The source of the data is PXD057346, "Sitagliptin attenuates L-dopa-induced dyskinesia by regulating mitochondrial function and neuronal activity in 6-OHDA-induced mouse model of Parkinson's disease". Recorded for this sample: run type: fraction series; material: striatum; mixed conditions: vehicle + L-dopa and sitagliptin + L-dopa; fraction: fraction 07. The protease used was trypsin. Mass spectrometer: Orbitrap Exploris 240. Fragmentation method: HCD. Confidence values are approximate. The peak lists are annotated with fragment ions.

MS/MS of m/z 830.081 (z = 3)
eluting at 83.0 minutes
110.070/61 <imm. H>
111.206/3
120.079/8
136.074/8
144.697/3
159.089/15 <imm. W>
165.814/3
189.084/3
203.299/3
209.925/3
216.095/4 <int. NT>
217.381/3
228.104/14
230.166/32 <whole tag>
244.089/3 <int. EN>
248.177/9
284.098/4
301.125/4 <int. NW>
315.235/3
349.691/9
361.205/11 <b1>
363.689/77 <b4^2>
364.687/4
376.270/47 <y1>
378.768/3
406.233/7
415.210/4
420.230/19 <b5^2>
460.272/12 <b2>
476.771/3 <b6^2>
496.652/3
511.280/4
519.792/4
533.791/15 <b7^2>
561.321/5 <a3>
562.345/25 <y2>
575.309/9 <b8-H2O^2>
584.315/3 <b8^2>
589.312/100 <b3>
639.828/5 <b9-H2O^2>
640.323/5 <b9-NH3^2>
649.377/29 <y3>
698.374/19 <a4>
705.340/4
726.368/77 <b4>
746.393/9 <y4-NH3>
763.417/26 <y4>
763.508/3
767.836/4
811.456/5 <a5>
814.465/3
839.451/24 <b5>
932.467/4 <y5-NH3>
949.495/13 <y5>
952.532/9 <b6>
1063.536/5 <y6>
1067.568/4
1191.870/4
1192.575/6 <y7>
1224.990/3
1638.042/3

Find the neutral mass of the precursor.
2487.221 Da. Working: subtract the proton mass 1.00728 from the m/z, then multiply by 3.

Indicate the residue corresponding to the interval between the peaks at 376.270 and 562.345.
With a residue mass of 186.079, tryptophan (W) matches the gap of 186.075.

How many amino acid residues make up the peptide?
16 residues in total.

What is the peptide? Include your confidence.
[TMT6plex]-MVEHILNTEENWNSWK[TMT6plex]
Estimated probability: 99%